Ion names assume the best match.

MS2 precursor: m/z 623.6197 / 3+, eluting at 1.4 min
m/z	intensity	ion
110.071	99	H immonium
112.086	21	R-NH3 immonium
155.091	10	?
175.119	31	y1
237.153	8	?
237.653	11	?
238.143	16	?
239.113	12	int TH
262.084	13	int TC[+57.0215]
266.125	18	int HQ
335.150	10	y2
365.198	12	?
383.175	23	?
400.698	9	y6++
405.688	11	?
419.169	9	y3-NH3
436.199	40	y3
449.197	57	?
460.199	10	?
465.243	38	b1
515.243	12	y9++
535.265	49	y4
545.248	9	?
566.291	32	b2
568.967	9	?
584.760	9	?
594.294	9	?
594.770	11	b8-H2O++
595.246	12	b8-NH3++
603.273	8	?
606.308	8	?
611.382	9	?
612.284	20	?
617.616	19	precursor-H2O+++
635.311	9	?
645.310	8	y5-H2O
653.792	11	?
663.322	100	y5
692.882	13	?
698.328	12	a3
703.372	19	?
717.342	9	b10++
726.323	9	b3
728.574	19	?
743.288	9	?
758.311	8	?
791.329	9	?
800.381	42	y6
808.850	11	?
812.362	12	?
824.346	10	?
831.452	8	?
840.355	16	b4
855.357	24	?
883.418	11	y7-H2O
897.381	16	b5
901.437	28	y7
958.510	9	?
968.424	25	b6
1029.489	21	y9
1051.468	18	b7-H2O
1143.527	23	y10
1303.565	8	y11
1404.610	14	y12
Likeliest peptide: [+304.2071]-C[+57.0215]TC[+57.0215]NGATHQVTC[+57.0215]R - 0.99
Molecular formula: C66[13C]7H122N24[15N]2O25S3 | Calculated mass: 1867.8412 Da | Protein: IgGFc-binding protein (FCGBP, Q9Y6R7)

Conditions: Sample origin: Homo sapiens. The sample: run type: fraction series; material: spinal cord tissue; extract: high-pH reversed-phase peptide fraction; fraction: 55. The protease used was trypsin. Precursors were fragmented using HCD; instrument: Orbitrap Astral.